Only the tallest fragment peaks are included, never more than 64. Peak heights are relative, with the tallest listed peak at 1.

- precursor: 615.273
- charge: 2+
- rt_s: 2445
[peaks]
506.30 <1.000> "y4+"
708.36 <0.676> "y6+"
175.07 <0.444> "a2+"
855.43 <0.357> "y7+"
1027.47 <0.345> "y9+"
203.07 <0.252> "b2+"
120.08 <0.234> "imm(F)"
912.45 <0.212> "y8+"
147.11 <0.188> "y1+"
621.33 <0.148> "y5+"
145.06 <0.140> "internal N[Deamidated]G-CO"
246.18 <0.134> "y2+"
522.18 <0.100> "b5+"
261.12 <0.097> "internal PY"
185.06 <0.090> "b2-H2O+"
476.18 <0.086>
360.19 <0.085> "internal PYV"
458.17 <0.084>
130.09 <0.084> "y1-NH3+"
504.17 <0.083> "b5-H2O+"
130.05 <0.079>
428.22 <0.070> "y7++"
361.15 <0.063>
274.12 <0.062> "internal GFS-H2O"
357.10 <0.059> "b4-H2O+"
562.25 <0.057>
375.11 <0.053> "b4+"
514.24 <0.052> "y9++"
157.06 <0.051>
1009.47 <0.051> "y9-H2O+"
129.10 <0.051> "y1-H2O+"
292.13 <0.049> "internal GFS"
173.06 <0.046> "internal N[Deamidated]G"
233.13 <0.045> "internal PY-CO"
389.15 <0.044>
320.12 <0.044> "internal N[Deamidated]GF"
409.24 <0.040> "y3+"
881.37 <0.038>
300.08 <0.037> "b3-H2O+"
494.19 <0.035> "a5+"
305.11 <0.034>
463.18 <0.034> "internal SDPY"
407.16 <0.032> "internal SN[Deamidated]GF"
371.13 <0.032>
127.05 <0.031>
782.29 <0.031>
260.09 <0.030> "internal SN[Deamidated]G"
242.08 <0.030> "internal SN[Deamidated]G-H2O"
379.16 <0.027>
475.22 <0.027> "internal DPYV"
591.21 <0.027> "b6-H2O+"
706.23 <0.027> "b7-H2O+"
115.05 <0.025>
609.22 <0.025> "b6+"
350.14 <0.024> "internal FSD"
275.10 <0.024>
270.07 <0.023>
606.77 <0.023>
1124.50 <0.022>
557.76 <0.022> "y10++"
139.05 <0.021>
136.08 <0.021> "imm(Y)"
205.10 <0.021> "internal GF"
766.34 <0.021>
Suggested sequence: DSN[Deamidated]GFSDPYVK
Estimated probability: 99%
Lower-ranked matches: none
Elemental formula: C54H76N12O21
Calculated mass: 1228.5248 Da
Explained intensity: 87%
Bonds covered: 10 of 10
Protein: Synaptotagmin-3 (SYT3, Q9BQG1)
Species: Homo sapiens

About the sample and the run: The sample originates from Homo sapiens. Protein cleavage by trypsin. The method of fragmentation was HCD.